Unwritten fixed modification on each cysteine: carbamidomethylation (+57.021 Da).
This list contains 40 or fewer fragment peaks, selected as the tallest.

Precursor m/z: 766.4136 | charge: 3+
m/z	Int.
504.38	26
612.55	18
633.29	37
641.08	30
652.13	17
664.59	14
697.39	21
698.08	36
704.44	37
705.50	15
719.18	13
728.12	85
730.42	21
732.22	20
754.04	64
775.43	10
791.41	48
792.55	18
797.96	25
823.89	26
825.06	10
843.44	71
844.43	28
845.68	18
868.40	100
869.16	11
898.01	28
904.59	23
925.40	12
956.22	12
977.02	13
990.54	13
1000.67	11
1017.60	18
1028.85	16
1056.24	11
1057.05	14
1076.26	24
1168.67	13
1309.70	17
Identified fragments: 504.38 [y4], 633.29 [y5], 704.44 [y6], 791.41 [y7], 904.59 [y8], 1017.60 [y9], 728.12 [y13(2+)], 730.42 [b6], 843.44 [b7], 641.08 [b11(2+)], 697.39 [b12(2+)], 754.04 [b13(2+)], 1076.26 [b19(2+)], 705.50 [y6 iso1], 792.55 [y7 iso1], 844.43 [b7 iso1]
Best candidate: IEFDPQLPNLLLLSAEDLEK (confidence 90%)
Modified residues: none
Molecular formula: C105H169N23O34
Error: -0.5 ppm
Matched intensity: 54%
Bonds covered: 9 of 19
Species: Eubacterium limosum
Precursor neutral mass: 2296.219 Da
Order not fixed by the main ion series: I1-Q6, P8-L11, D17-E19

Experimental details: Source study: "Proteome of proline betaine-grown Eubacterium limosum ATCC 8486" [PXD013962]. This sample is of Eubacterium limosum origin. The sample: strain: ATCC 8486; material: cells; medium: defined medium with 50 mM proline betaine; treatment: growth substrate proline betaine. Enzymatic digestion was performed using trypsin. Tandem mass spectra were obtained on Orbitrap Fusion. Fragment tolerance: 0.5 m/z.